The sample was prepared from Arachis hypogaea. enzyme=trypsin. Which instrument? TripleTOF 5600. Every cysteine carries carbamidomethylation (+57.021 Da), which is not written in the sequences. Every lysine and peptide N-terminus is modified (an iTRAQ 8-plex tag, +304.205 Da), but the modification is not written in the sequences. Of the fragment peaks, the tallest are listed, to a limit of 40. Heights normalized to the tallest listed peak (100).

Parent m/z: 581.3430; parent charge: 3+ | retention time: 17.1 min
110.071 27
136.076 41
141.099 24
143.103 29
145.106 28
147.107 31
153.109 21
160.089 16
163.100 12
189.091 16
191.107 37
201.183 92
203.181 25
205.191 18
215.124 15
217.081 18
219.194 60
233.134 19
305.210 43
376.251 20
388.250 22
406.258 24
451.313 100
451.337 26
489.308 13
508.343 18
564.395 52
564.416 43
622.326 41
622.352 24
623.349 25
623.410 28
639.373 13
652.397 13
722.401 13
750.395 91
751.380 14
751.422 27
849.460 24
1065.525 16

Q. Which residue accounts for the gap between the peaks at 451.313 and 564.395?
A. Peak-to-peak difference 113.082; matches leucine or isoleucine (L/I), residue mass 113.084.

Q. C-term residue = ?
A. Lysine, written K.

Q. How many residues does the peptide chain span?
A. It has 10 residues.

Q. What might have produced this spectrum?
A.
  TTDQVSEILK	99%

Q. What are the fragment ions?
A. 305.210 [whole tag], 406.258 [b1+], 451.313 [y1+], 564.395 [y2+], 622.326 [b3+], 750.395 [b4+], 849.460 [b5+], 1065.525 [b7+]

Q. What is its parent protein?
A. D-2-hydroxyglutarate dehydrogenase (Ahy_Scaffold1g106690, A0A444WRD4), residues 167 to 176 (not unique: other genes encoding it, 1).